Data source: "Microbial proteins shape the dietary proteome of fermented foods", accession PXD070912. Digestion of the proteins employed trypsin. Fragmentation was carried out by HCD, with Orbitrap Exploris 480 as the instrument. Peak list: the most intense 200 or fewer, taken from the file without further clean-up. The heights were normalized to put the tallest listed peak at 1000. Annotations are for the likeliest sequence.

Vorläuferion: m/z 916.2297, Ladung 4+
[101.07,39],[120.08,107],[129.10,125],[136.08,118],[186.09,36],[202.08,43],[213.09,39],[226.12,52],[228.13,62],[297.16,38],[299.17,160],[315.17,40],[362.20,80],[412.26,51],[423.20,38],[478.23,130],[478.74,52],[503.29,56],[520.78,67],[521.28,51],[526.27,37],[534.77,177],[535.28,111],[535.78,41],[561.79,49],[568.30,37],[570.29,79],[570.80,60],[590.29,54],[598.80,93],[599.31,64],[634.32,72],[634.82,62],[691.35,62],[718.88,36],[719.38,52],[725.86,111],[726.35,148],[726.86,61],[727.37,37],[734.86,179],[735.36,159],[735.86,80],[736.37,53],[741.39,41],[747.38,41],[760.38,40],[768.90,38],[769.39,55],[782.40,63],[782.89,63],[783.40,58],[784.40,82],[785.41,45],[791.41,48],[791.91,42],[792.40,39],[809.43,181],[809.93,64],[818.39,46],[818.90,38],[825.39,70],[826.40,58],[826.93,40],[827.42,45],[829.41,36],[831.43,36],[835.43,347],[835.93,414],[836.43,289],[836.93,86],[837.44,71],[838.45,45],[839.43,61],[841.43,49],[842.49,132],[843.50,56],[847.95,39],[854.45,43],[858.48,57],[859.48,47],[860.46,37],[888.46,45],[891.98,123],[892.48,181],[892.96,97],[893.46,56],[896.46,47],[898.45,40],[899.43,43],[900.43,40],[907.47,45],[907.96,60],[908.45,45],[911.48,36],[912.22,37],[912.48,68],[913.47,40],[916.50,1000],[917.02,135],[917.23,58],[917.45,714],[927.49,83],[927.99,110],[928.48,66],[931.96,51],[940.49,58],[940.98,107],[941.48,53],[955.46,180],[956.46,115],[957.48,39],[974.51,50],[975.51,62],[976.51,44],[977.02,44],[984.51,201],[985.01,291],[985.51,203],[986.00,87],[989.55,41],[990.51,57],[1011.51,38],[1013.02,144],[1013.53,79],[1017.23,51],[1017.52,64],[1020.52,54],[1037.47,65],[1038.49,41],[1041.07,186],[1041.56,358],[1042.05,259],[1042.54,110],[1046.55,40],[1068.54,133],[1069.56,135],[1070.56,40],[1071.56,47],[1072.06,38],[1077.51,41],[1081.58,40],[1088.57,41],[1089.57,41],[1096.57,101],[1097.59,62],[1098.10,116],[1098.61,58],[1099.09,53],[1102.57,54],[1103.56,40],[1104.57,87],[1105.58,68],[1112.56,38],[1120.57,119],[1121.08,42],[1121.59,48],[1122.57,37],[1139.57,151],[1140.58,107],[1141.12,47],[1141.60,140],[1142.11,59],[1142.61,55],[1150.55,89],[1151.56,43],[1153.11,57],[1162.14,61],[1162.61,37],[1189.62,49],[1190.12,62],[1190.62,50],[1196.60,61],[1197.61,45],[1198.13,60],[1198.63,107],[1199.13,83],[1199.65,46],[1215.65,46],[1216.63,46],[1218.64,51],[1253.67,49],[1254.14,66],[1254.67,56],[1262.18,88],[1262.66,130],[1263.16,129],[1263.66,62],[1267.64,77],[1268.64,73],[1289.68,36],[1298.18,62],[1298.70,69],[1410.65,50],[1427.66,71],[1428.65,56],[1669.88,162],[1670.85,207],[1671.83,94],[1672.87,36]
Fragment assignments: y3 = 362.20, y8 = 974.51, y9 = 1102.57, y10 = 1215.65, y14 = 1669.88, y14²⁺ = 835.43, y15²⁺ = 891.98, y16²⁺ = 927.49, y17²⁺ = 984.51, y18²⁺ = 1041.07, y19²⁺ = 1097.59, y20²⁺ = 1141.12, y21²⁺ = 1198.13, y23²⁺ = 1262.18, b7 = 784.40, b8 = 841.43, b9 = 955.46, b9²⁺ = 478.23, b10 = 1068.54, b10²⁺ = 534.77, b11 = 1139.57, b11²⁺ = 570.29, b12 = 1196.60, b12²⁺ = 598.80, b13 = 1267.64, b13²⁺ = 634.32, b14²⁺ = 691.35, b15²⁺ = 734.86, b16²⁺ = 791.41, b17²⁺ = 847.95, b19²⁺ = 940.49, y6-NH3 = 719.38, y10-NH3 = 1198.63, y14-NH3²⁺ = 826.93, y17-H2O²⁺ = 975.51, y21-NH3²⁺ = 1189.62, y23-NH3²⁺ = 1253.67, b10-NH3²⁺ = 526.27, b11-NH3 = 1122.57, b11-NH3²⁺ = 561.79, b12-NH3²⁺ = 590.29, b15-H2O²⁺ = 725.86, b15-NH3²⁺ = 726.35, b16-H2O²⁺ = 782.40, b16-NH3²⁺ = 782.89, b17-NH3²⁺ = 839.43, b18-NH3²⁺ = 896.46, b19-NH3²⁺ = 931.96, internal AN = 186.09, internal NS = 202.08, internal NL = 228.13, internal NSL-H2O = 297.16, internal NLA = 299.17, internal NSL = 315.17, internal LLNA = 412.26, internal FNLK = 503.29, internal PEEVI = 568.30, Imm-Q = 101.07, Imm-F = 120.08, b9²⁺ 13C = 478.74, b10²⁺ 13C = 535.28, b10²⁺ 13C2 = 535.78, b11²⁺ 13C = 570.80, b12²⁺ 13C = 599.31, b13²⁺ 13C = 634.82, b15-NH3²⁺ 13C = 726.86, b15-NH3²⁺ 13C2 = 727.37, b15²⁺ 13C = 735.36, b15²⁺ 13C2 = 735.86, b16²⁺ 13C = 791.91, y14²⁺ 13C = 835.93, y14²⁺ 13C2 = 836.43, y14²⁺ 13C3 = 836.93, y15²⁺ 13C = 892.48, y16²⁺ 13C = 927.99, y16²⁺ 13C2 = 928.48, b19²⁺ 13C = 940.98, b9 13C = 956.46, y17²⁺ 13C = 985.01, y17²⁺ 13C2 = 985.51, y19²⁺ 13C = 1098.10, y19²⁺ 13C2 = 1098.61, b11 13C = 1140.58, y21-NH3²⁺ 13C = 1190.12, y21-NH3²⁺ 13C2 = 1190.62, b12 13C = 1197.61, y10-NH3 13C = 1199.65, b13 13C = 1268.64
Candidate: TNDRPSIGNLAGANSLLNALPEEVIQHTFNLKSQ (near certain, 99%)
Modified residues: none; Calculated monoisotopic mass: 3660.8860 Da; Precursor error: +1.0 ppm; Matched intensity: 47%; Backbone bonds with an ion: 18 of 33; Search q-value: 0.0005; Specificity: one end was not made by the enzyme; Order taken from the database: T1-I7, P21-V24, H27-L31, K32-Q34